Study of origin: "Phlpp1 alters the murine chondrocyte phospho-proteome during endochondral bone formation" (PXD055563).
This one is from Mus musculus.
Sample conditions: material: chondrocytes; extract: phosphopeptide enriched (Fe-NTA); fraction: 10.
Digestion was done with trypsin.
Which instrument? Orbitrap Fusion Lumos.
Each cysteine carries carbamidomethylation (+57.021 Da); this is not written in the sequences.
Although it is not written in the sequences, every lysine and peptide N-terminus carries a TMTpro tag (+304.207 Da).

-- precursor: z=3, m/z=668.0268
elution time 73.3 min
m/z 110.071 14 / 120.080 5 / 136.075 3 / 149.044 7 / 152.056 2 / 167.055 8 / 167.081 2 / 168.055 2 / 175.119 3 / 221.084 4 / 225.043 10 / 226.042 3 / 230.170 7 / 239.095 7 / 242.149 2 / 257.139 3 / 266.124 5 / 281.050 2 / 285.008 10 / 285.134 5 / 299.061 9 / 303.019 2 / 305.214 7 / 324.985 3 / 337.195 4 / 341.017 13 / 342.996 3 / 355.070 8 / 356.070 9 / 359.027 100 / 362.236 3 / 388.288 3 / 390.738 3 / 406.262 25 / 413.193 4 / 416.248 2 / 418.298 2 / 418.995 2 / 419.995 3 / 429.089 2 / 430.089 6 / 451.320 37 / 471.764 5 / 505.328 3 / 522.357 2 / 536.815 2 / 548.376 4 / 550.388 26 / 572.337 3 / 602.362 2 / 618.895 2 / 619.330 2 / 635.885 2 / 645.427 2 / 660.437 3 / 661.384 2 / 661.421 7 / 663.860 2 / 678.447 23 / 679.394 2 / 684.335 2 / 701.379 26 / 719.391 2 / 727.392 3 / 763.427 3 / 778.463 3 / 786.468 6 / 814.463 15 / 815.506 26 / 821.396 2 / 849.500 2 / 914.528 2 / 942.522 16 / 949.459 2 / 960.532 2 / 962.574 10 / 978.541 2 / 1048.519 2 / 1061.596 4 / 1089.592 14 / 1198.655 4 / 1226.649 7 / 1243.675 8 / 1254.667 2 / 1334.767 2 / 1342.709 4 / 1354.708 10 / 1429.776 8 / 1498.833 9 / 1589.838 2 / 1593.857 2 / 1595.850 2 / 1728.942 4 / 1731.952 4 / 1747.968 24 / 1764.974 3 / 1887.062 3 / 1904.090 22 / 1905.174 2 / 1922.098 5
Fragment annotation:
y1: 451.320
y2: 550.388
y3: 678.447
y4: 815.506
y5: 962.574
y7 2+: 602.362
b1: 406.262
y3-H2O: 660.437
y3-NH3: 661.421
y10-H3PO4: 1498.833
b3-H3PO4: 572.337
b4-H3PO4: 701.379
b5-H3PO4: 814.463
b6-H3PO4: 942.522
b7-H3PO4: 1089.592
b8-H3PO4: 1226.649
b9-H3PO4: 1354.708
b10-H3PO4 2+: 727.392
internal QFH: 413.193
imm. H: 110.071
imm. F: 120.080
cleaved tag: 305.214
ID: TPS[+79.9663]EIQFHQVK, 98%
Modifications: phosphorylation on S3 | Calculated monoisotopic mass: 2001.0582 Da | Precursor error: +0.2 ppm | Share of listed intensity explained: 41% | Bonds covered: 7 of 10 | Protein match: Mitogen-activated protein kinase kinase kinase kinase 2 (Map4k2, Q61161) | Species: Mus musculus | Precursor neutral mass: 2001.059 Da